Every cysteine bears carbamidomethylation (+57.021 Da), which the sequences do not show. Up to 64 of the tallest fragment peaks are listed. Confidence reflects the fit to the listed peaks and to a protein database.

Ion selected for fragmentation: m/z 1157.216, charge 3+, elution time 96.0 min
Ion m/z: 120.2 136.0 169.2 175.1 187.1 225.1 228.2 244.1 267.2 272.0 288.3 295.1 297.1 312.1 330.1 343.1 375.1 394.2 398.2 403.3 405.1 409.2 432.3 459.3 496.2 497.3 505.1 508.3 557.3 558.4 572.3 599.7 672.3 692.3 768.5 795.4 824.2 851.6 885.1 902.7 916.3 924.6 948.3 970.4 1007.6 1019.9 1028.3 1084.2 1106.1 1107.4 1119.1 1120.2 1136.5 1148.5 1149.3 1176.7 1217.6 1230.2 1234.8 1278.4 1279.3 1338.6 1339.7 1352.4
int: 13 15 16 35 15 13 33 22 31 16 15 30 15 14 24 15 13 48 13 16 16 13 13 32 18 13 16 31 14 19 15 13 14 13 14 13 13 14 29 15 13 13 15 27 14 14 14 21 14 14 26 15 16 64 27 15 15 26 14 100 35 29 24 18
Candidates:
#1 M[Oxidation]FVQDMFPYPSGDGLHVGHPLGYIATDVYAR [0.90]
Molecular formula: C159H229N39O45S2; Matched intensity: 43%; Cleavages seen: 11 of 30; Source protein: Leucine--tRNA ligase (leuS, A0R7H5); Location: 64-94; Neutral mass: 3468.626 Da; Residues whose order the peaks leave open: M1-F2, Q4-F7, P8-Y9, P10-D13, G14-L15, H16-I24, A25-T26, Y29-A30
Annotation: y1 +R (175.1); y3 +YA (409.2); y4 +V (508.3); y5++ +D (312.1); y7 +AT (795.4); y7++ (398.2); y16++ (885.1); y18++ +GL (970.4); y22++ (1148.5); y24++ +PY (1278.4); b2 +M[Oxidation]F (295.1); b3 +V (394.2); b15++ (851.6); y2-H2O (228.2); b20-H2O++ (1106.1); a2 (267.2); y12 or b24++ (1338.6); imm F (120.2); imm Y (136.0)

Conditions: Species of origin: Mycolicibacterium smegmatis. Sample conditions: material: whole cells; medium: Middlebrook 7H9; time: mid-exponential phase (OD600 0.8); genotype: wild type. Cleaved with trypsin. Instrument of acquisition: Orbitrap Fusion. Fragment masses are of low resolution, good to about 0.5 m/z.